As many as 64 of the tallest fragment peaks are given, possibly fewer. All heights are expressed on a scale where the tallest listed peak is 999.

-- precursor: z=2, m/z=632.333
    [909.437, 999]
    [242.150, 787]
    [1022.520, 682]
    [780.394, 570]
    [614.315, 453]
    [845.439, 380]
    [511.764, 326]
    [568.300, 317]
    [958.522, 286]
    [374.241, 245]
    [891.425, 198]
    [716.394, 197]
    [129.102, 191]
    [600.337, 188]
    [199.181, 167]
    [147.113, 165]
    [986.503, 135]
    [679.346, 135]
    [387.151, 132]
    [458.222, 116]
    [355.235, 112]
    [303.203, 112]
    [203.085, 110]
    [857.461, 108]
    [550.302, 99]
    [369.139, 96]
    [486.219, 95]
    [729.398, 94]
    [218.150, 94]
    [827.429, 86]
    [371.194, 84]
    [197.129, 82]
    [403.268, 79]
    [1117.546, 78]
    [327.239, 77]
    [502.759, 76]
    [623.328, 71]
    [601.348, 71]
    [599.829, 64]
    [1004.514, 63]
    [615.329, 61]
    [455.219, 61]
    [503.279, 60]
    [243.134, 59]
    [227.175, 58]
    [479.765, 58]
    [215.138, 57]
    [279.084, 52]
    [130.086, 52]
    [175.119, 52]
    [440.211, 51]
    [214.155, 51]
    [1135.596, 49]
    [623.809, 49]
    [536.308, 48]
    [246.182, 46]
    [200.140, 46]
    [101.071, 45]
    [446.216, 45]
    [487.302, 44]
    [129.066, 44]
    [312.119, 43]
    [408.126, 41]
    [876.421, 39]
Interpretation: GAIIETEM[Oxidation]GKAK [99%]
PTMs: oxidation on M8 | Chemical formula: C53H94N14O19S | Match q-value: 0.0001 | Protein match: Small ribosomal subunit protein eS8 (rps8e, P61300) | Location: 99-110 | Observed mass: 1262.651 Da | Order not shown by the fragments: G1-A2, G9-K10
Ions assigned: 909.437 [y8]; 242.150 [b3]; 1022.520 [y9]; 780.394 [y7]; 845.439 [y8-CH4SO]; 511.764 [y9 2+]; 568.300 [y10 2+]; 958.522 [y9-CH4SO]; 891.425 [y8-H2O]; 716.394 [y7-CH4SO]; 129.102 [y1-H2O]; 600.337 [parent-CH4SO 2+]; 199.181 [int(II-CO)]; 147.113 [y1]; 679.346 [y6]; 355.235 [b4]; 550.302 [y5]; 218.150 [y2]; 403.268 [y4]; 327.239 [a4]; 502.759 [y9-H2O 2+]; 623.328 [parent-H2O 2+]; 1004.514 [y9-H2O]; 455.219 [y8 2+]; 243.134 [int(IE)]; 227.175 [int(II)]; 479.765 [y9-CH4SO 2+]; 215.138 [int(IE-CO)]; 130.086 [y1-NH3]; 214.155 [a3]; 1135.596 [y10]; 536.308 [y10-CH4SO 2+]; 200.140 [y2-H2O]; 101.071 [a2]; 446.216 [y8-H2O 2+]; 129.066 [b2]
Apparently also in the isolation window: M[Oxidation]MEQQNAQIR (2+), giving 175.119 [y1]; 279.084 [b2]; 408.126 [b3]; 487.302 [y4]; 729.398 [y6]; 857.461 [y7]; 986.503 [y8]; 1117.546 [y9]

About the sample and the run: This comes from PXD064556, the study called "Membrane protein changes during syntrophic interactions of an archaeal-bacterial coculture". Organisms in this study: Nitratidesulfovibrio vulgaris str. Hildenborough and Methanococcus maripaludis S2. Enzyme used for proteolysis: trypsin. Instrument = Orbitrap Exploris 480; fragmentation = HCD.